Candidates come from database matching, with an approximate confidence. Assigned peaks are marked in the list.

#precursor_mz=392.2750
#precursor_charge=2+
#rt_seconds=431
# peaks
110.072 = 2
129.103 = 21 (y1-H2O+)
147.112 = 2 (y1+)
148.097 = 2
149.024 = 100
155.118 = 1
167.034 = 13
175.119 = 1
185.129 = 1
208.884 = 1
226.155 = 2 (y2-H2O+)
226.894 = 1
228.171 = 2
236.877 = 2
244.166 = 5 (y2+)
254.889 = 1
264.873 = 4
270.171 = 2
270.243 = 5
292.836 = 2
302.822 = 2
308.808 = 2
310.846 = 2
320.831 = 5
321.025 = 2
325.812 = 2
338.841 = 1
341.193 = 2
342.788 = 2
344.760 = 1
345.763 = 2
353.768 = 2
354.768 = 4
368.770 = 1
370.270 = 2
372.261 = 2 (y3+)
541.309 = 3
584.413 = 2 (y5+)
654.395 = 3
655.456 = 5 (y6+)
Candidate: KALVKPK
Certainty: 0.90
Modified residues: none
Molecular formula: C37H70N10O8
Calculated mass: 782.5378 Da
Bond coverage: 5 of 6
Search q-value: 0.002
Protein: Large ribosomal subunit protein eL29 (RPL29, P47914)
Cleavage: one end was not made by the enzyme

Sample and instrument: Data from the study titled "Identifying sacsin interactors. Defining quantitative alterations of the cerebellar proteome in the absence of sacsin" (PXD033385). Organisms in this study: Homo sapiens and Mus musculus. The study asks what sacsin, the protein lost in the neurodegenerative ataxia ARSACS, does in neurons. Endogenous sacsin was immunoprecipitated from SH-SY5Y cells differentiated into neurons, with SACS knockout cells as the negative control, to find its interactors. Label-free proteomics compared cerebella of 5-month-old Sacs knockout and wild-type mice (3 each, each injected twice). Experimental condition: strain: SH-SY5Y; material: SH-SY5Y cells differentiated into neurons; genotype: wild type; treatment: anti-sacsin immunoprecipitation; extract: sacsin immunoprecipitation eluate; method: Q Exactive HF. enzyme=trypsin. Precursors were fragmented using HCD.